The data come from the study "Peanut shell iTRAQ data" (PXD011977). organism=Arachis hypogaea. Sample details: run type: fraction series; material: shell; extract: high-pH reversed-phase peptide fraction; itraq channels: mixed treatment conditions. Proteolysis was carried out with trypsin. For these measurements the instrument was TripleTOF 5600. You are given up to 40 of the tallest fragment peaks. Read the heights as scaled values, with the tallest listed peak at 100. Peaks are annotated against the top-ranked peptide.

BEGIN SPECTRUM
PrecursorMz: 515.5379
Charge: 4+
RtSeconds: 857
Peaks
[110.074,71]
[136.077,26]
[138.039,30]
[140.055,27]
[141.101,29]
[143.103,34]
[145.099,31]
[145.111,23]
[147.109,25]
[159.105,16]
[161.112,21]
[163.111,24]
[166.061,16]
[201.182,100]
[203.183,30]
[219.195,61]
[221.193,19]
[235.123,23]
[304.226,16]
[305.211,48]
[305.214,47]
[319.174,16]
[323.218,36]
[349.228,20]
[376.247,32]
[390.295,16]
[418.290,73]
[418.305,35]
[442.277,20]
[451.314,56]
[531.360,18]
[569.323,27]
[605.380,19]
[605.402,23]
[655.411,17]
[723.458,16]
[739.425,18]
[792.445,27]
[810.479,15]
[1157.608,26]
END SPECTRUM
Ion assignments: 451.314: y(1) | 655.411: y(3) | 1157.608: y(7) | 418.290: b(1) | 390.295: a(1) | 110.074: imm H | 305.214: whole tag
Suggested sequence: (+304.21)-IIADGQPHMHGFK(+304.21)
Estimated probability: 0.90
Alternatives: none in contention
Modified residues: an iTRAQ 8-plex tag on the N-terminus and an iTRAQ 8-plex tag on K13; Molecular formula: C79[13C]14H147N25[15N]2O23S; Calculated monoisotopic mass: 2058.1294 Da; Precursor error: -3.4 ppm; Intensity explained: 25%; Bonds covered: 4 of 12; Order taken from the database: I2-Q6, P7-H10, G11-F12